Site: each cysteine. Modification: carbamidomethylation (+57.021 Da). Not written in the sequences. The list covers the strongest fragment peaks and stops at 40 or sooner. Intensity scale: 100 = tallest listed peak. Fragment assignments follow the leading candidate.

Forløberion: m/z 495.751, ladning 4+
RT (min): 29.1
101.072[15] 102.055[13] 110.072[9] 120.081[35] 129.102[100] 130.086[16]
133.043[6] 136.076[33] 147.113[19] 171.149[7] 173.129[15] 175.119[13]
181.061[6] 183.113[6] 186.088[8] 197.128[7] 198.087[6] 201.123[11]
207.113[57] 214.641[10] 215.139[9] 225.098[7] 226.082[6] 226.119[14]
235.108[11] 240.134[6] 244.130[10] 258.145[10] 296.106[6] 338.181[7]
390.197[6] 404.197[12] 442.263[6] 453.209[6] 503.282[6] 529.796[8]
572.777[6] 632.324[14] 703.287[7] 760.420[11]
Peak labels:
147.113  y1 +K
390.197  y3 +NE
503.282  y4 +L
632.324  y5 +E
760.420  y6 +K
529.796  y9^2+ +GQI
129.102  y1-H2O
130.086  y1-NH3
258.145  y2-H2O
225.098  b2-H2O
226.082  b2-NH3
338.181  b3-H2O
453.209  b4-H2O
101.072  a1
102.055  imm(E)
133.043  imm(C(cam))
136.076  imm(Y)
First choice: QNLDKCYGQIKELNEK (probable, 90%)
Elemental formula: C84H138N24O29S
Monoisotopic mass: 1978.9782 Da
Matched intensity: 50%
Organism: Homo sapiens
Neutral mass: 1978.975 Da
Stretches of unproven order: Q1-Y7, G8-I10, N14-E15

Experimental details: Species of origin: Homo sapiens. The sample: strain: ZR-75-1; material: cultured breast cancer cells; health: breast carcinoma cell line; method: label-free LC-MS/MS, Q Exactive. Enzymatic digestion was performed using trypsin. Fragmentation was carried out by HCD.